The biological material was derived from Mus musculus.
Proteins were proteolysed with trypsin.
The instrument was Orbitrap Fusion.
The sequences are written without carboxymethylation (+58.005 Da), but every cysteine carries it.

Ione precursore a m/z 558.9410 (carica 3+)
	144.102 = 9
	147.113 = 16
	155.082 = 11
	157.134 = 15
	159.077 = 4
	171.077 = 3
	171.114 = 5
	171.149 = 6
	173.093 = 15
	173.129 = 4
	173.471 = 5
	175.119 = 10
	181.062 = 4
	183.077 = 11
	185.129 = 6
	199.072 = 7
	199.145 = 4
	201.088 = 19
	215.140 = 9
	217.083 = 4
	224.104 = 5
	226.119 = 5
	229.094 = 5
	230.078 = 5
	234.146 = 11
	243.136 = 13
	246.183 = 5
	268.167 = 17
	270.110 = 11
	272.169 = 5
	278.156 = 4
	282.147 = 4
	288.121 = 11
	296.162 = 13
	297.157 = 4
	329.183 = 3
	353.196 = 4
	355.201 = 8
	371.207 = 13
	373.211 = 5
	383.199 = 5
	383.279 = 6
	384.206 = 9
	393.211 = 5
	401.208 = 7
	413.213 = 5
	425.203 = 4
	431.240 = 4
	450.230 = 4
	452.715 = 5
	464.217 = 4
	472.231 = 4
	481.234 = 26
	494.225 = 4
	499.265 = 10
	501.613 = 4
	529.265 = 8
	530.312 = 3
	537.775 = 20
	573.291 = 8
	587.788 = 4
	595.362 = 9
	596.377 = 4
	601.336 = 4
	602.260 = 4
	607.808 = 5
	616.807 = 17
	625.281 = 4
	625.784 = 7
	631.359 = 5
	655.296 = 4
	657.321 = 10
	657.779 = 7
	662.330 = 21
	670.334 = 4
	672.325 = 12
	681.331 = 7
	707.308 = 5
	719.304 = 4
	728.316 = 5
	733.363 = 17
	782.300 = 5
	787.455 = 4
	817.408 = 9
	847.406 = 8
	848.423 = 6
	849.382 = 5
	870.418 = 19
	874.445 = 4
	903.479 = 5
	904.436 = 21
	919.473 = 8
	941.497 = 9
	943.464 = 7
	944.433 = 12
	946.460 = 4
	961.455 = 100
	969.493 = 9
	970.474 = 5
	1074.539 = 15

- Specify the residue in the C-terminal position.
  That is lysine (K).

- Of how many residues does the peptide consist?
  16 residues.

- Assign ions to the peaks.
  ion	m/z
y1	147.113
y2	234.146
y3	371.207
y4	499.265
y5	662.330
y6	733.363
y7	847.406
y8	904.436
y8++	452.715
y9	961.455
y9++	481.234
y10	1074.539
y10++	537.775
y11++	573.291
y12++	616.807
y13++	681.331
b2	201.088
y3-H2O	353.196
y9-NH3	944.433
y9-H2O++	472.231
y10-NH3++	529.265
y12-H2O++	607.808
y13-H2O++	672.325
b2-H2O	183.077
b3-H2O	296.162
b4-H2O	425.203
a2	173.093
internal AI-CO	157.134
internal SA	159.077
internal IG	171.114
internal AI	185.129
internal ES-H2O	199.072
internal IE-CO	215.140
internal ES	217.083
internal GGN	229.094
internal IE	243.136
internal ESA-H2O	270.110
internal ESA	288.121
internal SAIG	329.183
internal AIES	401.208

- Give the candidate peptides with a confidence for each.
  #1 EAIESAIGGNAYQHSK (firm)

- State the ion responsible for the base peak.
  Peak m/z 961.455 -> y9: the last 9 residues (GGNAYQHSK), charge 1+.

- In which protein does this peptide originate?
  Dynein light chain Tctex-type 1 (Dynlt1, P51807), residues 23 to 38 (shared; other genes: 3).